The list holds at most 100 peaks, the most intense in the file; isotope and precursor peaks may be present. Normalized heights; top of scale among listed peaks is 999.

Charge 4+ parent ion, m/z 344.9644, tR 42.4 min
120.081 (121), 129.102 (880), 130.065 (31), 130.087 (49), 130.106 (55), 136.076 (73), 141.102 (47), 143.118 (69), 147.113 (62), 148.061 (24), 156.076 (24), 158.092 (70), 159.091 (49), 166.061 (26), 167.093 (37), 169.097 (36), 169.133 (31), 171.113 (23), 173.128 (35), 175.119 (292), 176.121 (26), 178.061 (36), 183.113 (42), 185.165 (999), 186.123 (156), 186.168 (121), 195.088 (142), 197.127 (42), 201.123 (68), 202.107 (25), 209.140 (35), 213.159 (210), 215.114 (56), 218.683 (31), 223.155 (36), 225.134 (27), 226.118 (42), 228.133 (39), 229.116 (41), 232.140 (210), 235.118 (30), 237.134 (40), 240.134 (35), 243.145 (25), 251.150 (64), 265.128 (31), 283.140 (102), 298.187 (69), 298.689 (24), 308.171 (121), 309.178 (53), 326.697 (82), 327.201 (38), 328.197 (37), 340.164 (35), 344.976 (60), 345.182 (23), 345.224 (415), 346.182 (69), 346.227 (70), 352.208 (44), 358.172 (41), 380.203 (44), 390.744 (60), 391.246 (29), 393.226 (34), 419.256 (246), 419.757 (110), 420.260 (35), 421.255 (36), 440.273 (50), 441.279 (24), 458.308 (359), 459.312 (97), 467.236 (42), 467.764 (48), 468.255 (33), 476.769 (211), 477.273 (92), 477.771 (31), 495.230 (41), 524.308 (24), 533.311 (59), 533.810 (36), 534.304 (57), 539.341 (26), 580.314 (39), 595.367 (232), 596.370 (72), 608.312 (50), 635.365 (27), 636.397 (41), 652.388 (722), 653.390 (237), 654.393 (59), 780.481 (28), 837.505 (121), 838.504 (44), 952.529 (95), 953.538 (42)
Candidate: VIVIDGKGHLLGR
Chance of being right: 0.99
Mods: none
Calculated mass: 1375.8300 Da
Error: -1.1 ppm
Cleavages seen: 10 of 12
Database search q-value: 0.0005
Neutral mass: 1375.828 Da
Stretches of unproven order: V1-I2
Matched peaks:
- 175.12: y1
- 232.14: y2
- 458.31: y4
- 595.37: y5
- 298.19: y5^2
- 652.39: y6
- 326.70: y6^2
- 780.48: y7
- 390.74: y7^2
- 837.51: y8
- 419.26: y8^2
- 952.53: y9
- 476.77: y9^2
- 533.31: y10^2
- 213.16: b2
- 158.09: y1-NH3
- 215.11: y2-NH3
- 328.20: y3-NH3
- 635.37: y6-NH3
- 467.76: y9-H2O^2
- 468.26: y9-NH3^2
- 524.31: y10-H2O^2
- 185.17: a2
- 143.12: int. LG-CO
- 167.09: int. GH-CO
- 171.11: int. LG
- 186.12: int. GK
- 195.09: int. GH
- 201.12: int. ID-CO
- 223.16: int. HL-CO
- 229.12: int. ID
- 243.15: int. GKG
- 251.15: int. HL
- 308.17: int. GHL
- 358.17: int. DGKG
- 380.20: int. GKGH
- 421.26: int. GHLL
- 176.12: y1 iso1
- 186.17: a2 iso1
- 298.69: y5^2 iso1
- 327.20: y6^2 iso1
- 391.25: y7^2 iso1
- 419.76: y8^2 iso1
- 420.26: y8^2 iso2
- 459.31: y4 iso1
- 477.27: y9^2 iso1
- 477.77: y9^2 iso2
- 533.81: y10^2 iso1
- 596.37: y5 iso1
- 653.39: y6 iso1
- 654.39: y6 iso2
- 838.50: y8 iso1
- 953.54: y9 iso1

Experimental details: The protease used was trypsin. Mass spectrometer Q Exactive, fragmentation HCD.